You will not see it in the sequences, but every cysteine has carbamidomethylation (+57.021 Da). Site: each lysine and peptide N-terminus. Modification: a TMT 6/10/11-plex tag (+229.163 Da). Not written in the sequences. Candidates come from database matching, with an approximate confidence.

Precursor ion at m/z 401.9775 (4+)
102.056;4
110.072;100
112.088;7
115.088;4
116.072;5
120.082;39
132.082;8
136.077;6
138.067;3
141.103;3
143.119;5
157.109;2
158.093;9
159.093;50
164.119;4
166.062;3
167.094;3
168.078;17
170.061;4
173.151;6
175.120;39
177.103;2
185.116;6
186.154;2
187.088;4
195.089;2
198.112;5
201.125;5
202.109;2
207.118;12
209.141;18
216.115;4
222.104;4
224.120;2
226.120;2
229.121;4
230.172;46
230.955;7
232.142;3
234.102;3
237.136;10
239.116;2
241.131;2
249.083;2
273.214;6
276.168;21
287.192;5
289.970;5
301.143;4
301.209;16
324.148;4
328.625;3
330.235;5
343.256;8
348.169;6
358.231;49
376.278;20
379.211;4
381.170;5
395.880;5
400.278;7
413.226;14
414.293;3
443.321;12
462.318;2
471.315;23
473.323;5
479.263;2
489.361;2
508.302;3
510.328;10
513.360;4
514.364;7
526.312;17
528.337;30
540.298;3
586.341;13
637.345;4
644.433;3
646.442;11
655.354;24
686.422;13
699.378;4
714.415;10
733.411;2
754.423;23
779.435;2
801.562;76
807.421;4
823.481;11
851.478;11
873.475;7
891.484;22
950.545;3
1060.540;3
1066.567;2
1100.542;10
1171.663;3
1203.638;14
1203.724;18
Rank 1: AGLGWHVELHTR
Confidence in the match: 99%
Modified residues: only the fixed ones | Precursor mass error: +1.4 ppm | Matched intensity: 62% | Backbone bonds with an ion: 11 of 11 | Organism: Cupriavidus necator
Fragment annotation: Imm-H at 110.07; Imm-W at 159.09; b2 at 358.23; intact tag at 230.17; y1 at 175.12; b4 at 528.34; y5 at 655.35; b3 at 471.32; y6 at 754.42; y7 at 891.48; y2 at 276.17; int HV-CO at 209.14; y4 at 526.31; b1 at 301.21; y3 at 413.23; a5 at 686.42; a3 at 443.32; y3^2 at 207.12; b6 at 851.48; a6 at 823.48; int HV at 237.14; b4-H2O at 510.33; b5 at 714.42; y1-NH3 at 158.09; y7-H2O at 873.48; Imm-R-NH3 at 112.09; a1 at 273.21; int GWH at 381.17; a2 at 330.24; int VE-CO at 201.13; y3-H2O^2 at 198.11; Imm-E at 102.06; int WH at 324.15; int VE at 229.12; y5-H2O at 637.35; y4-H2O at 508.30; y8-NH3 at 1060.54; b7 at 950.55; b8^2 at 540.30; int HVEL at 479.26; y1-H2O at 157.11; int HT at 239.12

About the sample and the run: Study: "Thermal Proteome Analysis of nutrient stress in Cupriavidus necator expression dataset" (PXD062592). Species sampled: Cupriavidus necator H16. Sample details: strain: H16; material: cells. Proteolysis: trypsin. Mass spectrometer: Q Exactive. Charge deconvolution was applied to those fragments whose charge was readable.